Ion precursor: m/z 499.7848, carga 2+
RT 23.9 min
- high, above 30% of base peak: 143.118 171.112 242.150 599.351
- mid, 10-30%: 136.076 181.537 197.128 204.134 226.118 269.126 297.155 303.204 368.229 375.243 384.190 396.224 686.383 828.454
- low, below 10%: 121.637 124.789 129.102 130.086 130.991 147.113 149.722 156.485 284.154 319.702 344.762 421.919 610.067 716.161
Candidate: GLAASPGAAVGK
Assignment confidence: almost certain, 99%
Modifications: none
Formula: C43H75N13O14
Matched intensity: 68%
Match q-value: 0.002
Protein match: Pyruvate, phosphate dikinase (MELA_01454, A0A564ZKJ7)
Location: 397-408
Neutral mass: 997.555 Da
Order not fixed by the main ion series: G1-L2, P6-A9
Fragment annotation: 129.102: y1-H2O; 130.086: y1-NH3; 143.118: a2; 147.113: y1; 171.112: b2; 204.134: y2; 226.118: internal PGA; 242.150: b3; 297.155: internal PGAA; 303.204: y3; 396.224: internal PGAAV; 599.351: y7; 686.383: y8; 828.454: y10

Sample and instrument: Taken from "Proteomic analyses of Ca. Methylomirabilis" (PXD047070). Taxon: Methylomirabilis (SeqCode). Sample conditions: treatment: methane-dependent complete denitrification; method: LC-MS/MS data-dependent acquisition. Enzymatic digestion was performed using trypsin. Fragment ions were generated by HCD.